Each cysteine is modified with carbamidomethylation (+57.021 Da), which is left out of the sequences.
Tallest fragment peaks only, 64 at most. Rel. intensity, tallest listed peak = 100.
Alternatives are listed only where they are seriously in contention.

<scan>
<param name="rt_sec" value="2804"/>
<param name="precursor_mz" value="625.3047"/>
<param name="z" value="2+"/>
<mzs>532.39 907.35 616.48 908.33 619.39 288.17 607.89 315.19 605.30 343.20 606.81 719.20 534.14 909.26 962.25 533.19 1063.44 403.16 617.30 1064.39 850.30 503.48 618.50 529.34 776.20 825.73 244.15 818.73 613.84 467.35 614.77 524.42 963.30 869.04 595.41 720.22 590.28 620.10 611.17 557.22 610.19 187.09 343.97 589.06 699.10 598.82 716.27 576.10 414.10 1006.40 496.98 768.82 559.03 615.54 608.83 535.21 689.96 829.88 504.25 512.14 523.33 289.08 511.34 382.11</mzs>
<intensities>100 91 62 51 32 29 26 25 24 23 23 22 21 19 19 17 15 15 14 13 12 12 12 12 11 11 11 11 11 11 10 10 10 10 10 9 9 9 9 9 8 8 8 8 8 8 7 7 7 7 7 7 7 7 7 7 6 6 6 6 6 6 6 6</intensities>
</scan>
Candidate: SVGVGMNAMDLR
Est. probability: 99%
Next best: -
Molecular formula: C50H88N16O17S2; Mass error: -0.5 ppm; Bonds covered: 9 of 11; Neutral mass: 1248.595 Da; Order not shown by the fragments: S1-V2, L11-R12
Ion assignments: {"288.17": "y2", "403.16": "y3", "534.14": "y4", "605.30": "y5", "719.20": "y6", "850.30": "y7", "907.35": "y8", "1006.40": "y9", "1063.44": "y10", "532.39": "y10^2", "187.09": "b2", "244.15": "b3", "343.20": "b4", "716.27": "b8", "962.25": "b10", "523.33": "y10-18^2", "382.11": "b5-18", "315.19": "a4", "616.48": "p-18^2", "535.21": "y4 13C", "720.22": "y6 13C", "908.33": "y8 13C", "963.30": "b10 13C"}

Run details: The digestion used trypsin. Peptides were fragmented with CID. Fragment masses are of low resolution, good to about 0.5 m/z.